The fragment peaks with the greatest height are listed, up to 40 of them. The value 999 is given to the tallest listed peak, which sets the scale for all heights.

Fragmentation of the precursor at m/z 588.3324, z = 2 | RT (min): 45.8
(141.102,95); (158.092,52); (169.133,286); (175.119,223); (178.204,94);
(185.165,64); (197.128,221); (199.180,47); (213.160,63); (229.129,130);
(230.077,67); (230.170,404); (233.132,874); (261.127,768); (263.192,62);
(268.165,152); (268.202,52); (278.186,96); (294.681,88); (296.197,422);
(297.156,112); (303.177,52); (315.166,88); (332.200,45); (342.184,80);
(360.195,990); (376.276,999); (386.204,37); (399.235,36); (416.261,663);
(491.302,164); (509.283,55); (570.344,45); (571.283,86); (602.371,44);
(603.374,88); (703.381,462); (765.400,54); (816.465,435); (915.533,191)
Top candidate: M(ox)LVIDPDK(tmt)
Confidence: very strong
Mods: oxidation on M1 and a TMT 6/10/11-plex tag on K8 | Theoretical neutral mass: 1174.6471 Da | Precursor mass error: +2.7 ppm | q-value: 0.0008 | Protein: Mitogen-activated protein kinase 9 (Mapk9, Q9WTU6) | Protein positions: 301-308 | Taxon: Mus musculus | Neutral mass: 1174.650 Da
Peaks accounted for: {"185.165": "internal-LV-CO", "197.128": "b2-CH4SO+", "213.160": "internal-LV", "230.170": "whole tag", "233.132": "a2+", "261.127": "b2+", "296.197": "b3-CH4SO+", "332.200": "a3+", "342.184": "b3-H2O+", "360.195": "b3+", "376.276": "y1+", "491.302": "y2+", "570.344": "y3-H2O+", "703.381": "y4+", "816.465": "y5+", "915.533": "y6+"}

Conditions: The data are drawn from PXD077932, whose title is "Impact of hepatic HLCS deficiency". The sample was obtained from Mus musculus. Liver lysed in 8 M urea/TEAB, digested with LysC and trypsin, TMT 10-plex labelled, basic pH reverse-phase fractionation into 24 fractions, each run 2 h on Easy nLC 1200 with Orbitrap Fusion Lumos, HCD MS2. Sample conditions: run type: fraction series; material: liver; genotype: Hlcs floxed; time: 24 h fasted; tmt mix: eGFP-injected control and iCre-injected Hlcs liver knockout; fraction: 24. The enzyme used for digestion was trypsin. Run on Orbitrap Fusion Lumos, fragmented with HCD.